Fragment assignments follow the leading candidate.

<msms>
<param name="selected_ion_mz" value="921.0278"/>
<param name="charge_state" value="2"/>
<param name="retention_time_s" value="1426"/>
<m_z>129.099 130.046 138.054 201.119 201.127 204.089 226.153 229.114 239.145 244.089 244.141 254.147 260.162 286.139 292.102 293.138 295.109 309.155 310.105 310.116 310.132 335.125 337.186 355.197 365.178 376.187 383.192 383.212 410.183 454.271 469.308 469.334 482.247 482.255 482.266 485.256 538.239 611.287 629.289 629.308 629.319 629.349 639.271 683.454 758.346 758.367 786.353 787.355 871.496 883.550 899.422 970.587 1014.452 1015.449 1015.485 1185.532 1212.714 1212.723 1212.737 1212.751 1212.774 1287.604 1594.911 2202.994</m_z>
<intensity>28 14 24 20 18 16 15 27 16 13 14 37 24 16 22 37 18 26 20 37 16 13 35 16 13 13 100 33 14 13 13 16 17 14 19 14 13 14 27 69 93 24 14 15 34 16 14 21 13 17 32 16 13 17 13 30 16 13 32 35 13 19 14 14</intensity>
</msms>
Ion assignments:
y6 629.319
y7 758.367
b4 469.308
b6 683.454
b8 883.550
b9 970.587
b11 1212.723
b15 1594.911
y1-H2O 130.046
y2-H2O 229.114
y6-H2O 611.287
First choice: IVKQITSISIEPGVEVE
Reliability: probable, 90%
Runners-up: none
Molecular formula: C82H141N19O28; Monoisotopic mass: 1840.0193 Da; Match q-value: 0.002; Source protein: Small ribosomal subunit protein uS10 (RPS20, P60866); Taxon: Homo sapiens; Measured neutral mass: 1840.041 Da

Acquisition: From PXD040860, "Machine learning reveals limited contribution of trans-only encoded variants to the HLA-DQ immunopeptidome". The sample material stems from Homo sapiens. Recorded for this sample: run type: fraction series; strain: IHW09060; material: HLA-homozygous B lymphoblastoid cells; medium: RPMI with 15% fetal bovine serum and sodium pyruvate; extract: HLA-DQ-bound peptides (SPVL3 antibody affinity eluate); fraction: RP-HPLC fraction 22. Peptides analyzed as is, no protease digest. The measurements were made on TripleTOF 5600.